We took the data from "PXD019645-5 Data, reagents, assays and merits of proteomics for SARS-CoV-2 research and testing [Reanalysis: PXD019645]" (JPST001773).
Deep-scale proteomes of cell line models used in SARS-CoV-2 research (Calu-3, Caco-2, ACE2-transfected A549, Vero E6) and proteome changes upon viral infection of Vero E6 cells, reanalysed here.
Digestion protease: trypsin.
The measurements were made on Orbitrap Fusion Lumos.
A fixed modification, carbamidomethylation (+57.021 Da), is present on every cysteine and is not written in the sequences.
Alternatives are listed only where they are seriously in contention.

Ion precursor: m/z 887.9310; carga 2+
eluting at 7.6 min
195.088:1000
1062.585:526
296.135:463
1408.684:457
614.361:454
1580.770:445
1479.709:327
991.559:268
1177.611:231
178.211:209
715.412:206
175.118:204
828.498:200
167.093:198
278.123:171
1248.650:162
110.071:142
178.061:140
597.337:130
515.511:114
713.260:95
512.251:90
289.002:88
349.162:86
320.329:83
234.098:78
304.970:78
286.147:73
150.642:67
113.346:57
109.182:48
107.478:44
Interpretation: GHTACADAYLTPTIQR, probability 99%
Modified residues: only the fixed ones | Mass error: +0.4 ppm | Explained intensity: 84% | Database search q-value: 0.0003 | Measured neutral mass: 1773.847 Da | Residues the ladder does not order: G1-H2, P12-Q15
Peak annotations: 110.071 = imm. H, 167.093 = a2, 175.118 = y1, 195.088 = b2, 278.123 = b3-H2O, 286.147 = y2-NH3, 296.135 = b3, 349.162 = b4-H2O, 597.337 = y5-NH3, 614.361 = y5, 713.260 = b7, 715.412 = y6, 828.498 = y7, 991.559 = y8, 1062.585 = y9, 1177.611 = y10, 1248.650 = y11, 1408.684 = y12, 1479.709 = y13, 1580.770 = y14